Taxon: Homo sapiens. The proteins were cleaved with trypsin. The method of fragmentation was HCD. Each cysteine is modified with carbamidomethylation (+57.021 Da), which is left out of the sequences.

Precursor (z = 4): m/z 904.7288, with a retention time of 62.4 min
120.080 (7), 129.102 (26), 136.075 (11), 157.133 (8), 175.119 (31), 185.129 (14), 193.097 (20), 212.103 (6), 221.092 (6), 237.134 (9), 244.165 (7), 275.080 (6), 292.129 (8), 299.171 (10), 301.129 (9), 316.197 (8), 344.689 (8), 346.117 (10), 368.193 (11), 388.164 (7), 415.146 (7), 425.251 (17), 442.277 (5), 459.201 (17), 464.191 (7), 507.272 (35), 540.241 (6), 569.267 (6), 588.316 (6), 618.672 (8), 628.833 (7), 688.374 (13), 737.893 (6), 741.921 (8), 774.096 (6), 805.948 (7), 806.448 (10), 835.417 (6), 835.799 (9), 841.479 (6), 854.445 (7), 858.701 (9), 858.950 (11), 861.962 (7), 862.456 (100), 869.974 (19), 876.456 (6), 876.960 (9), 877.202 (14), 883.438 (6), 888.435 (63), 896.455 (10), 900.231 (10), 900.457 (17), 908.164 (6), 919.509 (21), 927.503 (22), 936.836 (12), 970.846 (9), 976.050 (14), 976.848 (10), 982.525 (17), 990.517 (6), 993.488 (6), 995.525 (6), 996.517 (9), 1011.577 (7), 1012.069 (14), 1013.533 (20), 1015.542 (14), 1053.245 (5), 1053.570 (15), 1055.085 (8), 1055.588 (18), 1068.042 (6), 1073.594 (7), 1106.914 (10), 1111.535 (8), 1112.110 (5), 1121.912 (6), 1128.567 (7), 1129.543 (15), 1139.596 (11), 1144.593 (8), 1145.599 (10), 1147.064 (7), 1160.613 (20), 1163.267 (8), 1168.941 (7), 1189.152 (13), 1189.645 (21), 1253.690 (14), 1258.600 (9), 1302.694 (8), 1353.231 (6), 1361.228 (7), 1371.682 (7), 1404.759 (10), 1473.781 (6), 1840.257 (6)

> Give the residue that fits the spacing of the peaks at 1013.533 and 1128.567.
The spacing of 115.034 matches aspartate (D), whose residue mass is 115.027.

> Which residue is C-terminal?
Arginine [R].

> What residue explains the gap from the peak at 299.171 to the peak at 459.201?
Gap: 160.030 | Match: cysteine (C) with carbamidomethylation | Residue mass: 160.031

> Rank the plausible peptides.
{"IANCIVHSTDKGPNSALVQQLIKDLPDEVRER": 0.99}

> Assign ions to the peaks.
a2+ 157.133, y1+ 175.119, b2+ 185.129, b3+ 299.171, y5++ 344.689, internal ANC 346.117, internal NCI 388.164, b4+ 459.201, y8++ 507.272, y10++ 628.833, y5+ 688.374, y12++ 741.921, y20+++ 774.096, y13++ 805.948, y13++ isotope 806.448, y22+++ 835.799, y30++++ 858.701, y30++++ isotope 858.950, y14++ 869.974, y31++++ 876.456, y7-NH3+ 883.438, p-H2O++++ 900.231, y7+ 900.457, y15++ 919.509, y25+++ 936.836, y16++ 976.050, b27+++ 976.848, y26+++ 982.525, y8-H2O+ 995.525, y8-NH3+ 996.517, y17++ 1011.577, y8+ 1013.533, y27+++ 1015.542, y28+++ 1053.245, y28+++ isotope 1053.570, y18++ 1055.085, y18++ isotope 1055.588, b10+ 1111.535, y19++ 1112.110, y9+ 1128.567, y30+++ 1144.593, y21++ 1189.152, y21++ isotope 1189.645, y24++ 1361.228, y25++ 1404.759